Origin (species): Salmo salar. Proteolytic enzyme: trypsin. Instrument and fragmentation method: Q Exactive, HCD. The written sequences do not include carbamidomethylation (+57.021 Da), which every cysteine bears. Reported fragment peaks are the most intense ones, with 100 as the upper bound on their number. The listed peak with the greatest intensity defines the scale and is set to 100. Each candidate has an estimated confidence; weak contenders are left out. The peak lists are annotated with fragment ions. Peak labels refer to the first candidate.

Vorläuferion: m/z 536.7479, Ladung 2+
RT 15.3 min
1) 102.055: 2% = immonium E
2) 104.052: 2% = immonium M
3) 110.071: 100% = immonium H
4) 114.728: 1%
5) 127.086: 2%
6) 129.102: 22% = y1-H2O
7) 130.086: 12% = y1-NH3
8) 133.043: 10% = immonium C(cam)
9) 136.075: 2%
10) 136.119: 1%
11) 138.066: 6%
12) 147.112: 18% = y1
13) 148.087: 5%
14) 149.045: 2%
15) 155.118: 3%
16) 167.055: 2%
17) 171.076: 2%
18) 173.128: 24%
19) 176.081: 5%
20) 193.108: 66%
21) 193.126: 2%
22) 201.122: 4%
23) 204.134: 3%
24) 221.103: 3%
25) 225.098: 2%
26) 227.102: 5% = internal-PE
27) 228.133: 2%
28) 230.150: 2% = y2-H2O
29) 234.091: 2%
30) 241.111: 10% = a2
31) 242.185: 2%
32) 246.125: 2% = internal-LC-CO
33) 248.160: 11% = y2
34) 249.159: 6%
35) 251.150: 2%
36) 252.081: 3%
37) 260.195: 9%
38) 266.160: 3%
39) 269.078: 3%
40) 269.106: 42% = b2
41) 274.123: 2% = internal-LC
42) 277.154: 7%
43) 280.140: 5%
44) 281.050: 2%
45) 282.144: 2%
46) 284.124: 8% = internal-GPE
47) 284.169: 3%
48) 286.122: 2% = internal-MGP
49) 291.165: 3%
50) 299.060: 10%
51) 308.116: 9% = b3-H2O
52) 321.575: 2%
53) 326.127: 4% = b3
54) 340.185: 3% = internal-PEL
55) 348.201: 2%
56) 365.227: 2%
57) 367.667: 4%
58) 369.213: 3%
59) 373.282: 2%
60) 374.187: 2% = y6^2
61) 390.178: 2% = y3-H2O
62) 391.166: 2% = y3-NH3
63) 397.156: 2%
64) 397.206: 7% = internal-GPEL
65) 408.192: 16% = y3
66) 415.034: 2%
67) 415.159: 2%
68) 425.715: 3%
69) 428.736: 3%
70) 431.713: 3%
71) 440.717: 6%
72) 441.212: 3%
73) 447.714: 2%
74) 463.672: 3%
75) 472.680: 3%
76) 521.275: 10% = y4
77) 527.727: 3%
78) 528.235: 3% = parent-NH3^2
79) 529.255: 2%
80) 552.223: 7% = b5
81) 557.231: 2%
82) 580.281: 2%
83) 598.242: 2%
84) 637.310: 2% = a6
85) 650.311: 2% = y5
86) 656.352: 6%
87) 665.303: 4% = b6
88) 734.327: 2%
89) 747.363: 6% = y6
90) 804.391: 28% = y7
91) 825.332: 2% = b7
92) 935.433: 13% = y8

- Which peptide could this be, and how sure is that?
  HMGPELCTK
Probability correct: 99%

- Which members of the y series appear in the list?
  y1, y2, y3, y4, y5, y6, y7 and y8.